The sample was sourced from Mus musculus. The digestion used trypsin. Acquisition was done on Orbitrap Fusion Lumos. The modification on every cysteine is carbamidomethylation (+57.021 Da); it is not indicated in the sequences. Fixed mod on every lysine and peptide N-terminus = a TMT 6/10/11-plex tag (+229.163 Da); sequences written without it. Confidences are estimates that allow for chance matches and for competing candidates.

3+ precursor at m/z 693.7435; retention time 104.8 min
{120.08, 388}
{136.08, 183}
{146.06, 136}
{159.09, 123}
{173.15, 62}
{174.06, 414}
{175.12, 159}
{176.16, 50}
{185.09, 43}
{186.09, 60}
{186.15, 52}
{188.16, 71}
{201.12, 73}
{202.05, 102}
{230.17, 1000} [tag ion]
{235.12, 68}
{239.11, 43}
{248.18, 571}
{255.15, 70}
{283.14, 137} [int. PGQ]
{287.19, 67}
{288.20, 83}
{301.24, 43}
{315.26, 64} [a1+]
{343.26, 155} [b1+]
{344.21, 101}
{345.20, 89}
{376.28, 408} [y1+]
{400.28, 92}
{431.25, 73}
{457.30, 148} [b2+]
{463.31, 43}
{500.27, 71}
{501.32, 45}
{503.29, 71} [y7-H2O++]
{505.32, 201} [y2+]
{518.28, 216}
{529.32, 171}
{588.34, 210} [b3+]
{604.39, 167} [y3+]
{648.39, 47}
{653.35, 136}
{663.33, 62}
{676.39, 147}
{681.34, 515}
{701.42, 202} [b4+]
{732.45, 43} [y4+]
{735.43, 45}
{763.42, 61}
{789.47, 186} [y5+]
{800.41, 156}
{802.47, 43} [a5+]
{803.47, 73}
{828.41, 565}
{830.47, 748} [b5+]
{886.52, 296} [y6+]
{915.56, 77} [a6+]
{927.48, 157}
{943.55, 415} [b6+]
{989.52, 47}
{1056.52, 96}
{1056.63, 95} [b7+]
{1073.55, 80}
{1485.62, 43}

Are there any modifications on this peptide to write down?
No, none to report.

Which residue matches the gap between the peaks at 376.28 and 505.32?
Measured gap 129.04 versus residue mass 129.04: a match to glutamate (E).

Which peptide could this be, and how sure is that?
1) LNMLEIIHPGQVEK, near certain, 99%

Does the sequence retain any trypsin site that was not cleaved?
There are none.